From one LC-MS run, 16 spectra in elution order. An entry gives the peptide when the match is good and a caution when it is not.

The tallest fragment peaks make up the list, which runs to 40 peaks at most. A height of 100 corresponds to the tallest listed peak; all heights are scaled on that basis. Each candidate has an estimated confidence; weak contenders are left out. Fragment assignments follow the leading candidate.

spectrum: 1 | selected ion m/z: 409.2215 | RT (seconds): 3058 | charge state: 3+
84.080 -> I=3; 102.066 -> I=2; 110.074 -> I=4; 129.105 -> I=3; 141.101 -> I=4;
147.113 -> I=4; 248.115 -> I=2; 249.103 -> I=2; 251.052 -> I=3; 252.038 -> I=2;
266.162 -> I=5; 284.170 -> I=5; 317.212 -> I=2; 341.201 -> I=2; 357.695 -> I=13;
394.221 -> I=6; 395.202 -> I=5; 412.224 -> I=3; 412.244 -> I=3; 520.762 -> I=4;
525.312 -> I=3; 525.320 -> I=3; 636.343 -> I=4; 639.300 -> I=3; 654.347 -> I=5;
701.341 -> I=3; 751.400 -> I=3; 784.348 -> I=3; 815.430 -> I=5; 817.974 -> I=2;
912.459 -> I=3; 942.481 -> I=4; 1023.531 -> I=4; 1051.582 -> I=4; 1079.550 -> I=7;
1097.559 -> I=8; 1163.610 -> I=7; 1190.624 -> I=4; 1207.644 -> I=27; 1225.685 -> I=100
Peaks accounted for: 147.113 = y1 +K, 284.170 = y2 +H, 412.224 = y3 +Q, 525.312 = y4 +L, 654.347 = y5 +E, 912.459 = y7 +EE, 520.762 = y8 2+ +K, 701.341 = b5, 942.481 = b7 +LQ, 1079.550 = b8 +H, 395.202 = y3-NH3, 636.343 = y5-H2O, 84.080 = imm K-NH3
ID: (+57.02)-KKEEELQHK [45%]; K(+57.02)KEEELQHK [10%]; KK(+57.02)EEELQHK [10%]; KKE(+57.02)EELQHK [5%]

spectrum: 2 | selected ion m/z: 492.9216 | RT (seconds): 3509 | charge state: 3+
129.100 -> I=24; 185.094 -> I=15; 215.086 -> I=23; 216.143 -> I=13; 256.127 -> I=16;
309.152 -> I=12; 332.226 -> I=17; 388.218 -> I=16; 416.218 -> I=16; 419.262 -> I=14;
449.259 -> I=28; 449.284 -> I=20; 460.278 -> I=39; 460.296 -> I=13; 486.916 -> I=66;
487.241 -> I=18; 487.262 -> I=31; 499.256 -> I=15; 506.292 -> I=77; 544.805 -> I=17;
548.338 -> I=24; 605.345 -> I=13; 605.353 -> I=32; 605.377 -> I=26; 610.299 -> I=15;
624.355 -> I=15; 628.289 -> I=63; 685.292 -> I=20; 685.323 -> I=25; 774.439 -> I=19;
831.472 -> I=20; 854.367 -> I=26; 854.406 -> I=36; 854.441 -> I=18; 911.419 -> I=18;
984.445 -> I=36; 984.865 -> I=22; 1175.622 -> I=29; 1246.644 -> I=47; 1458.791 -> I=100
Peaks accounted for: 332.226 = y2 +K(+57.02)K, 419.262 = y3 +S, 506.292 = y4 +S, 605.353 = y5 +V, 831.472 = y7 +PE, 544.805 = y9 2+ +KE, 1175.622 = y10 +S, 1246.644 = y11 +A, 499.256 = b5-H2O, 628.289 = b6-H2O, 854.406 = b8-H2O, 486.916 = p-H2O 3+, 487.241 = p-NH3 3+, 388.218 = int(TASK)
ID: ETASKEPEVSSK(+57.02)K [70%]

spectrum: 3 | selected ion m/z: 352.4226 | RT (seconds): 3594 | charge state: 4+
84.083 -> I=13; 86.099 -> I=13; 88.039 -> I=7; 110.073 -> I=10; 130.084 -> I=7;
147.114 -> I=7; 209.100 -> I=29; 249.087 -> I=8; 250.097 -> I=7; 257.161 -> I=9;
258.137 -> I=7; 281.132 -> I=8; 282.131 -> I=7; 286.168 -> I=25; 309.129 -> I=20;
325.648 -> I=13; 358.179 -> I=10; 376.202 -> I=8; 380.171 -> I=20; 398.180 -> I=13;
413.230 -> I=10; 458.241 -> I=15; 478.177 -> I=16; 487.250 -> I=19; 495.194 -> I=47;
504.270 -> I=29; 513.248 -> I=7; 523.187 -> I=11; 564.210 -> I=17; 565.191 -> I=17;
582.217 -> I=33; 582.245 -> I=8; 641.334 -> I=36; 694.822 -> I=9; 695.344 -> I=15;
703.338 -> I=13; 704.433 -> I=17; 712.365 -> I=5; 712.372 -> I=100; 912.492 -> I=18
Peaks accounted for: 147.114 = y1 +K, 504.270 = y4 +QTQ, 641.334 = y5 +H, 712.372 = y6 +A, 413.230 = y7 2+ +L, 912.492 = y8 +S, 309.129 = b2 +(+57.02)-NH, 380.171 = b3 +A, 495.194 = b4 +D, 582.217 = b5 +S, 130.084 = y1-NH3, 257.161 = y2-H2O, 487.250 = y4-NH3, 695.344 = y6-NH3, 478.177 = b4-NH3, 564.210 = b5-H2O, 565.191 = b5-NH3, 281.132 = a2, 209.100 = int(HA), 86.099 = imm L/I, 88.039 = imm D, 110.073 = imm H
ID: (+57.02)-NHADSLAHQTQK [55%]; NH(+57.02)ADSLAHQTQK [15%]

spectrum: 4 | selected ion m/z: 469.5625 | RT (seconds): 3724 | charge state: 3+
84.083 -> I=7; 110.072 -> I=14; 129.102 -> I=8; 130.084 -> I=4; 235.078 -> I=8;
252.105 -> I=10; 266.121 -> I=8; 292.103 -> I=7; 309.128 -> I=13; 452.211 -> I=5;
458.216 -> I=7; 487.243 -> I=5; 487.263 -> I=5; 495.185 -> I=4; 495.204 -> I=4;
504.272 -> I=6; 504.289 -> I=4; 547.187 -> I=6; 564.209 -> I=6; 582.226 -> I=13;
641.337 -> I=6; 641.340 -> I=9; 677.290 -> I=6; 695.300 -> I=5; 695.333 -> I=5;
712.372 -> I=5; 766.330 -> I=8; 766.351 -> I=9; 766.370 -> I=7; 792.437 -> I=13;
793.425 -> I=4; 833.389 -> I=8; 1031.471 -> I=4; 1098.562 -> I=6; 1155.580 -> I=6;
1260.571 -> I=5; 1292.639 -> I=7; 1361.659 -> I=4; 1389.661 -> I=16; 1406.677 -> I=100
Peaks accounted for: 504.272 = y4, 641.337 = y5 +H, 712.372 = y6 +A, 1098.562 = y10, 1292.639 = y11 +H(+57.02), 309.128 = b2 +NH(+57.02), 495.185 = b4 +AD, 582.226 = b5 +S, 695.300 = b6 +L, 766.351 = b7 +A, 452.211 = b8 2+ +H, 1031.471 = b9 +Q, 1260.571 = b11 +TQ, 129.102 = y1-H2O, 130.084 = y1-NH3, 487.243 = y4-NH3, 292.103 = b2-NH3, 564.209 = b5-H2O, 677.290 = b6-H2O, 1406.677 = p, 110.072 = imm H
ID: NH(+57.02)ADSLAHQTQK [40%]; (+57.02)-NHADSLAHQTQK [30%]

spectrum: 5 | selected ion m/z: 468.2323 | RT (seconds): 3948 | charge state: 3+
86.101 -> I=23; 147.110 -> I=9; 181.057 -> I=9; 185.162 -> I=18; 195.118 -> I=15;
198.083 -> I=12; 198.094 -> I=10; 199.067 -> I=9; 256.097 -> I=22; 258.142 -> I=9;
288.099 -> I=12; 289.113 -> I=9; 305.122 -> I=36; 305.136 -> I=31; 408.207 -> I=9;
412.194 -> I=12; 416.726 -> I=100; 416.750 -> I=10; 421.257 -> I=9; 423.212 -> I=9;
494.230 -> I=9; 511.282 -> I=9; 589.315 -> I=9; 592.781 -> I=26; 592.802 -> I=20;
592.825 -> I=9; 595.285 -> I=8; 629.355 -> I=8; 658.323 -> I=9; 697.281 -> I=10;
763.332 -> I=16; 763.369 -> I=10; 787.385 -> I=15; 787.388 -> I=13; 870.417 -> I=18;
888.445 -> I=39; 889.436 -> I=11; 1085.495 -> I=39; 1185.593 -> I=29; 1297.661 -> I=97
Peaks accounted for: -
ID: none found

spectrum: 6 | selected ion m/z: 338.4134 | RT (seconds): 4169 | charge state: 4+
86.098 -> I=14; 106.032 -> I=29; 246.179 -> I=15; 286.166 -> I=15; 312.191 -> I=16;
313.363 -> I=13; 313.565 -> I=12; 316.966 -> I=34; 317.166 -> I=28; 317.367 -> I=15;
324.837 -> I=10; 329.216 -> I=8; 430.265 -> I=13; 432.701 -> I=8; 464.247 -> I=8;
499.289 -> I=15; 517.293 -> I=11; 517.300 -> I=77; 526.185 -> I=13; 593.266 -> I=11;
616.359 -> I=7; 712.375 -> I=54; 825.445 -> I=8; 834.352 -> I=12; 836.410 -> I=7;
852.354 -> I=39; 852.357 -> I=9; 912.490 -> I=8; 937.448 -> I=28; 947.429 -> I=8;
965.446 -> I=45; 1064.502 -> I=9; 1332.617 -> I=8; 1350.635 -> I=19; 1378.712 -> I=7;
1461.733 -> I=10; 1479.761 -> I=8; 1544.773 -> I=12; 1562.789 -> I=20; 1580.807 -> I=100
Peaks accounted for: -
ID: not identified

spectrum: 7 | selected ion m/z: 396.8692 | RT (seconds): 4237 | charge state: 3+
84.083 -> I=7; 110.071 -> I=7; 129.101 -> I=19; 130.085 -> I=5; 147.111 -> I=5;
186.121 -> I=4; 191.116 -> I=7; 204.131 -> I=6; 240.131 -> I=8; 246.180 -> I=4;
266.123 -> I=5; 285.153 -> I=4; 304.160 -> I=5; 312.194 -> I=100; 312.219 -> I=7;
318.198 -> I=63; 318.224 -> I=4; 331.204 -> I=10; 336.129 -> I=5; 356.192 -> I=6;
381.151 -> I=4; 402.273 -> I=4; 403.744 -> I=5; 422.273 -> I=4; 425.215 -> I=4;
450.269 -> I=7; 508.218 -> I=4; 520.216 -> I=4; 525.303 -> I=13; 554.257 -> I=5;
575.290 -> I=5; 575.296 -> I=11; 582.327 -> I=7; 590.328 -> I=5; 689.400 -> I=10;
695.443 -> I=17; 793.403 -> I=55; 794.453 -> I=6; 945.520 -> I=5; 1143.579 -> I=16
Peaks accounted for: 147.111 = y1 +K, 525.303 = y4 +SYK, 381.151 = b3 +GEH(+57.02), 129.101 = y1-H2O, 130.085 = y1-NH3, 110.071 = imm H
ID: GEH(+57.02)PSVSYKK [20%]; (+57.02)-GEHPSVSYKK [10%]; GE(+57.02)HPSVSYKK [10%]

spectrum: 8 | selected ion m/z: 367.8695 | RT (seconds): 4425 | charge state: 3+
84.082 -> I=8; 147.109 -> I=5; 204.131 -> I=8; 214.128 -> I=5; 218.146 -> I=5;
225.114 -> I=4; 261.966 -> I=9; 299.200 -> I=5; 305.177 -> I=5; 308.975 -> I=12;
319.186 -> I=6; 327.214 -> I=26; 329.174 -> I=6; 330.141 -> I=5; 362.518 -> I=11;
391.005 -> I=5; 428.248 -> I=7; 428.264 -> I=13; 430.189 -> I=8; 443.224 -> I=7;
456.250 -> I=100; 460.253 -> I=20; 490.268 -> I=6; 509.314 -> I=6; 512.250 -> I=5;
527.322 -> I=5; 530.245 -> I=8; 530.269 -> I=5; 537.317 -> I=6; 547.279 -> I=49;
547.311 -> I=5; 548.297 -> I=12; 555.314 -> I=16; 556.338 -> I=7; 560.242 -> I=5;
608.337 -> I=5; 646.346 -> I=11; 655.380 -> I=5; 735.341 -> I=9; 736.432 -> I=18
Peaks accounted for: 147.109 = y1 +K, 218.146 = y2 +A, 460.253 = y4 +NQ, 547.279 = y5 +S, 646.346 = y6 +V, 214.128 = b1 +(+57.02)-R, 327.214 = b2 +L, 456.250 = b3 +E, 555.314 = b4 +V, 329.174 = y3-NH3, 443.224 = y4-NH3, 530.245 = y5-NH3, 537.317 = b4-H2O, 428.264 = a3, 527.322 = a4, 430.189 = int(EVSN)
ID: (+57.02)-RLEVSNQAK [90%]

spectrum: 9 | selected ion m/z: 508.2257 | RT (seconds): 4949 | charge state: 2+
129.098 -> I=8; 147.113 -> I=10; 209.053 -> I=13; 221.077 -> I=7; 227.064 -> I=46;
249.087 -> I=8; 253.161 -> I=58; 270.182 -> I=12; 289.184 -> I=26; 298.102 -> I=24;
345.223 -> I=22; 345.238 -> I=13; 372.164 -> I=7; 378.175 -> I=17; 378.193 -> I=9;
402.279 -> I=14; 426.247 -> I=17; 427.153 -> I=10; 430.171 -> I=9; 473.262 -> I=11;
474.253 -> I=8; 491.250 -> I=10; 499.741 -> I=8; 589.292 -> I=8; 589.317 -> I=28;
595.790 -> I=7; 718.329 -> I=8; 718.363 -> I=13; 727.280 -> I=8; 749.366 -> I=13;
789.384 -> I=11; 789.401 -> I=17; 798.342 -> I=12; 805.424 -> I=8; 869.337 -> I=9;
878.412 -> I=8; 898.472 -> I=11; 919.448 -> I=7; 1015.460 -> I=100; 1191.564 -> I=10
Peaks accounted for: 147.113 = y1 +K, 289.184 = y3 +AA, 426.247 = y4 +H, 589.317 = y5 +Y, 718.363 = y6 +E, 789.384 = y7 +A, 227.064 = b2 +EN(-17.03), 298.102 = b3 +A, 427.153 = b4 +E, 727.280 = b6 +YH, 869.337 = b8 +AA, 209.053 = b2-H2O, 372.164 = int(YHA), 430.171 = int(EYH)
ID: EN(-17.03)AEYHAAK [75%]

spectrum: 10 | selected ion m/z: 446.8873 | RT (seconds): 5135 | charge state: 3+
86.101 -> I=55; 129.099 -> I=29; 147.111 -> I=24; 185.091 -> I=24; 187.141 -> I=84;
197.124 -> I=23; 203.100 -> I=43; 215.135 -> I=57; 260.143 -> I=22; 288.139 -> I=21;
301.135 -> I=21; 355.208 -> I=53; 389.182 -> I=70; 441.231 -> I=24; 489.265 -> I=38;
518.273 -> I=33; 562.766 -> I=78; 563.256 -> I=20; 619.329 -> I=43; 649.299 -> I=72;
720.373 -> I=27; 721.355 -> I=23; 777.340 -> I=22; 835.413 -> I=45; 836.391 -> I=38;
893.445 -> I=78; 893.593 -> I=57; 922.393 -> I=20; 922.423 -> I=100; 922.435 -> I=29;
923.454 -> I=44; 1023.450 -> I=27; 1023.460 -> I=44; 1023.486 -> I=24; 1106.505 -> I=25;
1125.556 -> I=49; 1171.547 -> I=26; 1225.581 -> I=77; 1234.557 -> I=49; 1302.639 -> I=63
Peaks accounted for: 147.111 = y1 +K, 355.208 = y3 +HA, 518.273 = y4 +Y, 619.329 = y5 +T, 720.373 = y6 +T, 922.423 = y8 +SN(+0.98), 1023.486 = y9 +T, 562.766 = y10 2+ +T, 1225.581 = y11 +T, 215.135 = b2 +IT, 1106.505 = y10-H2O, 187.141 = a2
ID: ITTTSN(+0.98)TTYHAK [90%]

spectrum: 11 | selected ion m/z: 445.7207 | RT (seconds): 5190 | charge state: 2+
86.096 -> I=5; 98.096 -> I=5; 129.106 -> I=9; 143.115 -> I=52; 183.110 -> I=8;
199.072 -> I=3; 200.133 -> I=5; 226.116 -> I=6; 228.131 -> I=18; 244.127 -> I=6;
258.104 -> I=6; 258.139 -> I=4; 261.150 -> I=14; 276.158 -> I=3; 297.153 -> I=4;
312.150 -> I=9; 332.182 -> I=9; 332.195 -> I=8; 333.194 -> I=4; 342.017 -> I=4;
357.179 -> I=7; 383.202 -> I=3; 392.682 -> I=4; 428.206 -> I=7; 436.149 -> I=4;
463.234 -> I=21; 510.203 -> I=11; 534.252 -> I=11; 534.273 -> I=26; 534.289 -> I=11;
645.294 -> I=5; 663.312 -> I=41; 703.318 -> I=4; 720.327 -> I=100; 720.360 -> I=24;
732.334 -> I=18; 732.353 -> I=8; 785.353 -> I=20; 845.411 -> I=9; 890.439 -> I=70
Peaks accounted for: 332.195 = y3 +ANK, 463.234 = y4 +M, 534.273 = y5 +A, 663.312 = y6 +E, 720.327 = y7 +G, 228.131 = b2 +(+57.02)-LG, 357.179 = b3 +E, 428.206 = b4 +A, 244.127 = y2-NH3, 645.294 = y6-H2O, 703.318 = y7-NH3, 143.115 = a1, 890.439 = p, 86.096 = imm L/I
ID: (+57.02)-LGEAMANK [85%]

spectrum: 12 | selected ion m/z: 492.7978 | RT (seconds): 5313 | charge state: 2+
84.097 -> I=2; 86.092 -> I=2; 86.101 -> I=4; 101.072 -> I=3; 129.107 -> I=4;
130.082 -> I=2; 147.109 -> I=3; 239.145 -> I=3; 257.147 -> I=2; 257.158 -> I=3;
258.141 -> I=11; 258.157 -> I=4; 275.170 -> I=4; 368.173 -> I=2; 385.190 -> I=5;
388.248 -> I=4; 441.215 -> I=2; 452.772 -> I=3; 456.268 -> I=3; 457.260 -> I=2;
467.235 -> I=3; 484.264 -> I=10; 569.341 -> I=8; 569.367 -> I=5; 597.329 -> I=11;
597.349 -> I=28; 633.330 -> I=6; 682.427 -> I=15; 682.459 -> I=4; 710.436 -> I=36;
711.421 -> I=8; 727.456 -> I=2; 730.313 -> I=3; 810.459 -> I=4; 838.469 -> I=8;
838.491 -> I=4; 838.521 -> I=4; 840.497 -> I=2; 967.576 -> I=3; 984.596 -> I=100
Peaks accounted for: 275.170 = y2 +QK, 388.248 = y3 +I, 385.190 = b3 +(+57.02)-GRN, 484.264 = b4 +V, 597.349 = b5 +L, 710.436 = b6 +I, 838.491 = b7 +Q, 258.141 = y2-NH3, 368.173 = b3-NH3, 467.235 = b4-NH3, 456.268 = a4, 984.596 = p, 101.072 = imm Q
ID: (+57.02)-GRNVLIQK [65%]

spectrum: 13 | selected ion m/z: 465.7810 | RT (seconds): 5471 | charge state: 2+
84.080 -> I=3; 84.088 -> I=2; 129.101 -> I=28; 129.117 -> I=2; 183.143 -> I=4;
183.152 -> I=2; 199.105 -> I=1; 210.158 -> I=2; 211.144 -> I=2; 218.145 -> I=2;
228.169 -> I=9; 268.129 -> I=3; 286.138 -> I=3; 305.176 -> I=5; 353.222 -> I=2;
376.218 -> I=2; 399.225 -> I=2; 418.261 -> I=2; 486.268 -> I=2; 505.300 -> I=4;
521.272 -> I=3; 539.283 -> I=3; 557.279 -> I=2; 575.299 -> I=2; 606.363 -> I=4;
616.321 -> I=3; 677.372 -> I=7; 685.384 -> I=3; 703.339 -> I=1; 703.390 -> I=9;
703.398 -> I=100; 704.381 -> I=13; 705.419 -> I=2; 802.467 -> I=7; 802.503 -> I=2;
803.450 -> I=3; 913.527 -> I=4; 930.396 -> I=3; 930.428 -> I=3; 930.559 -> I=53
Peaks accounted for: 418.261 = y4, 505.300 = y5 +S, 703.398 = y7 +PT, 802.467 = y8 +V, 228.169 = b2 +KV, 129.101 = y1-H2O, 685.384 = y7-H2O, 210.158 = b2-H2O, 211.144 = b2-NH3, 930.559 = p, 268.129 = int(PTS-H2O), 286.138 = int(PTS), 399.225 = int(PTSL), 84.080 = imm K-NH3
ID: KVPTSLSAK [80%]

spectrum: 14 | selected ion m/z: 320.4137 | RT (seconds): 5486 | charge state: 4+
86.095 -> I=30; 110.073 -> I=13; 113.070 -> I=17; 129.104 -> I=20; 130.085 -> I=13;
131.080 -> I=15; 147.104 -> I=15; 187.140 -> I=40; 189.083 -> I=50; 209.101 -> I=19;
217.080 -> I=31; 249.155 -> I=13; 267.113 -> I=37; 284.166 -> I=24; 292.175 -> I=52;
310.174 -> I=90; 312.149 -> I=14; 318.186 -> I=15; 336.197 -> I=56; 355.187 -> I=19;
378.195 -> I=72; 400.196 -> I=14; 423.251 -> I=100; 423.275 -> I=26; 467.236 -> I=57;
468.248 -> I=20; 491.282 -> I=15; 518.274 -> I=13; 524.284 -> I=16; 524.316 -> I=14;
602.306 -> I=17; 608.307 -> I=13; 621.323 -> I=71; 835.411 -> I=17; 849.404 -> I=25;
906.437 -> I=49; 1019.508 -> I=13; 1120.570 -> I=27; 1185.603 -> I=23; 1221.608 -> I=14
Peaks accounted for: 284.166 = y2 +HK, 835.411 = y6, 906.437 = y7 +A, 1019.508 = y8 +I, 1120.570 = y9 +T, 1221.608 = y10 +T, 130.085 = y1-NH3, 602.306 = y10-H2O 2+, 131.080 = a2, 86.095 = imm L/I, 110.073 = imm H
ID: GTTIAH(+57.02)DIEHK [30%]; (+57.02)-GTTIAHDIEHK [15%]; GTTIAHDIE(+57.02)HK [10%]; GTTIAHD(+57.02)IEHK [5%]

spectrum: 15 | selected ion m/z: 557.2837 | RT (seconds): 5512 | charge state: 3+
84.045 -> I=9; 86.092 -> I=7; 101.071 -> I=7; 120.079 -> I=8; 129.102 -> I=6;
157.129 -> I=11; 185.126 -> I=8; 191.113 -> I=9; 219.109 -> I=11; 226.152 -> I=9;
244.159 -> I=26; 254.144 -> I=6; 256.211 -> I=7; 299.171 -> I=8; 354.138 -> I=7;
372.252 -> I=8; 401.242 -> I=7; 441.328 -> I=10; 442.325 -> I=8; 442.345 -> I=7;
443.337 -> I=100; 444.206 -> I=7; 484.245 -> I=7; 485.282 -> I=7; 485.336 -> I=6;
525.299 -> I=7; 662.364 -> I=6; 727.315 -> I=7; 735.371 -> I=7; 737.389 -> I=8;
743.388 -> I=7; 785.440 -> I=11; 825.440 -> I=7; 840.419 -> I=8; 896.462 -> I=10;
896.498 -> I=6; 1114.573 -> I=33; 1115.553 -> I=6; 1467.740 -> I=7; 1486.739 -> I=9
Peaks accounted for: 485.336 = y4, 785.440 = y7 +N(+0.98)NA, 1115.553 = y10 +SDQ, 185.126 = b2 +AL, 129.102 = y1-H2O, 896.498 = y8-NH3, 1467.740 = y13-H2O, 84.045 = imm Q-NH3, 101.071 = imm Q
ID: ALQNQSDQN(+0.98)NAIKPK [20%]; ALQNQSDQNN(+0.98)AIKPK [20%]; ALQN(+0.98)QSDQNNAIKPK [10%]

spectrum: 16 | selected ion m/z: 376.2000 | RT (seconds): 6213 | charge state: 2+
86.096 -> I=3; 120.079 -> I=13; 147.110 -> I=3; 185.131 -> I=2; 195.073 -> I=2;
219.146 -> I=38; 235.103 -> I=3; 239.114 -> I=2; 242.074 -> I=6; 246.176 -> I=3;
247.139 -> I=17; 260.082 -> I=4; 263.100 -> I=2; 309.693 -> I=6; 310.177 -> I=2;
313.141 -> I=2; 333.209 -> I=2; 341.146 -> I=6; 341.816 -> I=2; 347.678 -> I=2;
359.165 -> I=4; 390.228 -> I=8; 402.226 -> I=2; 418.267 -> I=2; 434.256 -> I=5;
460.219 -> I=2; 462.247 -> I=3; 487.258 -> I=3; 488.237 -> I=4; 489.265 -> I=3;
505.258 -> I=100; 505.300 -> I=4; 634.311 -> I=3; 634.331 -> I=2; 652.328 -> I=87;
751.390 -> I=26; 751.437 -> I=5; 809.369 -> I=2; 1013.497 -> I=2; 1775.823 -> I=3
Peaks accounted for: 147.110 = y1 +K, 246.176 = y2 +V, 333.209 = y3 +S, 390.228 = y4 +G, 505.258 = y5 +N(+0.98), 652.328 = y6 +F, 247.139 = b2 +VF, 488.237 = y5-NH3, 634.311 = y6-H2O, 219.146 = a2, 751.390 = p, 235.103 = int(FN(+0.98)-CO), 242.074 = int(N(+0.98)GS-H2O), 260.082 = int(N(+0.98)GS), 263.100 = int(FN(+0.98)), 120.079 = imm F
ID: VFN(+0.98)GSVK [99%]

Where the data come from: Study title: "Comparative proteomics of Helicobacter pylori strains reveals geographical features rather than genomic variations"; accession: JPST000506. The sample: organism: Helicobacter pylori. enzyme=trypsin.